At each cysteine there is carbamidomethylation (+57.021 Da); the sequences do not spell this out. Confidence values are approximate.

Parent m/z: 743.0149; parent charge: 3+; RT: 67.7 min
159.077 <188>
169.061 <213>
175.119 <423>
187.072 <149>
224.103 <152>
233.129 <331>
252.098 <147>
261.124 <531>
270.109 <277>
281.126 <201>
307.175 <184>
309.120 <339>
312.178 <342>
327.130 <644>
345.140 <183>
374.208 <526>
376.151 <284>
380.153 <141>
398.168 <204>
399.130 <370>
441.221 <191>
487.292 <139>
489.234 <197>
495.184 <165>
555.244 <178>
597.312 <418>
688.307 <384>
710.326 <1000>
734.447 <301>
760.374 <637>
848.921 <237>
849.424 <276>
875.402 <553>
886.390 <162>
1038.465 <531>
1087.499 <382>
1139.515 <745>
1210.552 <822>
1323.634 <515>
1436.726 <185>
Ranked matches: {"EGTGADPYLLATYDYGVEHR": "99%"}
Modified residues: none | Molecular formula: C99H143N25O34 | Error: -0.0 ppm | Share of listed intensity explained: 72% | Cleavages seen: 14 of 19 | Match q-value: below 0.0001 | Organism: Ectocarpus siliculosus | Measured neutral mass: 2226.023 Da | Order not shown by the fragments: E1-G2, T3-G4, A5-D6, P7-Y8, G16-V17
Assignments: 175.12: y1 | 312.18: y2 | 441.22: y3 | 597.31: y5 | 760.37: y6 | 875.40: y7 | 1038.47: y8 | 1139.52: y9 | 1210.55: y10 | 1323.63: y11 | 1436.73: y12 | 848.92: y14^2 | 187.07: b2 | 345.14: b4 | 169.06: b2-18 | 270.11: b3-18 | 327.13: b4-18 | 398.17: b5-18 | 886.39: b9-18 | 159.08: a2 | 233.13: internal PY-28 | 261.12: internal PY | 374.21: internal PYL | 376.15: internal DPY | 487.29: internal PYLL | 489.23: internal DPYL | 849.42: y14^2 13C

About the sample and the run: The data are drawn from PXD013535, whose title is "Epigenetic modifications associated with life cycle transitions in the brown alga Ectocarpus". Sample source (organism): Ectocarpus siliculosus. The sample: strain: Ec32; material: histones from isolated nuclei; extract: acid-extracted histones, SDS-PAGE gel band, protease digest. The enzyme used for digestion was trypsin. Precursors were fragmented using HCD; instrument: Q Exactive HF-X.